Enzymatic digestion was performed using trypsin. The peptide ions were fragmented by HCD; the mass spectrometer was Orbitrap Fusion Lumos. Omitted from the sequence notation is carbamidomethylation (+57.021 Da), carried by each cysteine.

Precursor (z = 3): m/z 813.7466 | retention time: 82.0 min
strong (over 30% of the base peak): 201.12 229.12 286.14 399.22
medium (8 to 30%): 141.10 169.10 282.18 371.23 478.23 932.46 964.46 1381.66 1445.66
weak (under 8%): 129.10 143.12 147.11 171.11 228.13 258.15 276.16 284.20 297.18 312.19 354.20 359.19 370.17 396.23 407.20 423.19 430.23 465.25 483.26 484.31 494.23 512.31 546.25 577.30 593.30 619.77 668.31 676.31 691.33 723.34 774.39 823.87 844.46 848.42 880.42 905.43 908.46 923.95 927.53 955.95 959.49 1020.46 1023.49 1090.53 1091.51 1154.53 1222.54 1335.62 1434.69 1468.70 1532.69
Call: DIGLIPAINSPGHMDAM(ox)LVAMEK (0.75); else DIGLIPAINSPGHMDAMLVAM(ox)EK (0.25)
Localization is not certain.
Marked peaks, taking the likeliest candidate: {"y1-H2O": 129.10, "internal PA-CO": 141.10, "internal IG-CO": 143.12, "y1": 147.11, "internal PA": 169.10, "internal IG": 171.11, "a2": 201.12, "internal IN": 228.13, "b2": 229.12, "a3": 258.15, "y2": 276.16, "internal IPA": 282.18, "internal IGL": 284.20, "b3": 286.14, "a4": 371.23, "internal PAIN": 396.23, "b4": 399.22, "y3": 407.20, "y4": 478.23, "internal PAINS": 483.26, "a5": 484.31, "b5": 512.31, "y5": 577.30, "y13-CH4SO++": 691.33, "y13++": 723.34, "y15++": 823.87, "y8-CH4SO": 844.46, "y16-CH4SO++": 848.42, "y16++": 880.42, "y8": 908.46, "y18-CH4SO++": 932.46, "y18-NH3++": 955.95, "y9-CH4SO": 959.49, "y18++": 964.46, "y9": 1023.49, "y10-CH4SO": 1090.53, "y10": 1154.53, "y13-CH4SO": 1381.66, "y13": 1445.66, "y14-CH4SO": 1468.70, "y14": 1532.69}